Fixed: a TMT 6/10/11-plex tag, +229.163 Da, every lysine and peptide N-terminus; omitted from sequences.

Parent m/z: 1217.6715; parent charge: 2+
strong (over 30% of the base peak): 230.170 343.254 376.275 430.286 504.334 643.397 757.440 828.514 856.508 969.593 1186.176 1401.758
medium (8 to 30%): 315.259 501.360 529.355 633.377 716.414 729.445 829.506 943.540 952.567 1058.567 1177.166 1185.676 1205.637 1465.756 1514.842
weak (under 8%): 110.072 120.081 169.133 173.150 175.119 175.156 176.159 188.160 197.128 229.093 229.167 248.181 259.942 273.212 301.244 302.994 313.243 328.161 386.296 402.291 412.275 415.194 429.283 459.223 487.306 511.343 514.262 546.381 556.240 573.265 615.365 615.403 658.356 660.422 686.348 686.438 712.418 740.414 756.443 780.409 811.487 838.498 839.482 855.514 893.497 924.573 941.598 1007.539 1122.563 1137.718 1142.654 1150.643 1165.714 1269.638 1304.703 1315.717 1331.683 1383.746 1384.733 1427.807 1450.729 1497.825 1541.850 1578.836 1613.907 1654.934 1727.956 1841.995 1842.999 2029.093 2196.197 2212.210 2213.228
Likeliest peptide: ISVNNVLPVFDNLM(+15.99)EQK
Confidence: 99%
Molecular formula: C103[13C]8H182N24[15N]2O32S
Calculated mass: 2433.3343 Da
Bond coverage: 15 of 16
Protein: Cathepsin D (CTSD, A0A9L0TJA6)
Species: Equus caballus
Neutral mass: 2433.328 Da
Order taken from the database: P8-V9
Fragment matches: 120.081: Imm-F, 169.133: internal PV-28, 197.128: internal PV, 229.093: internal NN, 230.170: whole tag, 315.259: a1, 328.161: internal VNN, 343.254: b1, 376.275: y1, 402.291: a2, 412.275: b2-18, 415.194: internal SVNN, 430.286: b2, 459.223: internal PVFD, 487.306: y2-17, 501.360: a3, 504.334: y2, 511.343: b3-18, 529.355: b3, 573.265: internal PVFDN, 615.365: y3-18, 615.403: a4, 633.377: y3, 643.397: b4, 686.348: internal PVFDNL, 716.414: y4-64, 729.445: a5, 740.414: b5-17, 757.440: b5, 780.409: y4, 828.514: a6, 838.498: b6-18, 839.482: b6-17, 856.508: b6, 893.497: y5, 941.598: a7, 943.540: y6-64, 952.567: b7-17, 969.593: b7, 1007.539: y6, 1058.567: y7-64, 1122.563: y7, 1137.718: a9, 1165.714: b9, 1185.676: precursor-64^2+, 1186.176: precursor-64^2+ M+1, 1205.637: y8-64, 1269.638: y8, 1304.703: y9-64, 1401.758: y10-64, 1427.807: b11, 1465.756: y10, 1514.842: y11-64, 1541.850: b12, 1578.836: y11, 1613.907: y12-64, 1654.934: b13, 1727.956: y13-64, 1841.995: y14-64, 1842.999: y14-64 M+1

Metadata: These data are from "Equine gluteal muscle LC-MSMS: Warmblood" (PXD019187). The biological source of the sample is Equus caballus. Experimental condition: strain: Warmblood; material: gluteus medius muscle; mixed groups: myofibrillar myopathy and control horses in one TMT10 set; extract: RIPA buffer protein extract, tryptic peptides. Protein digestion was performed with trypsin. Source instrument: Q Exactive HF.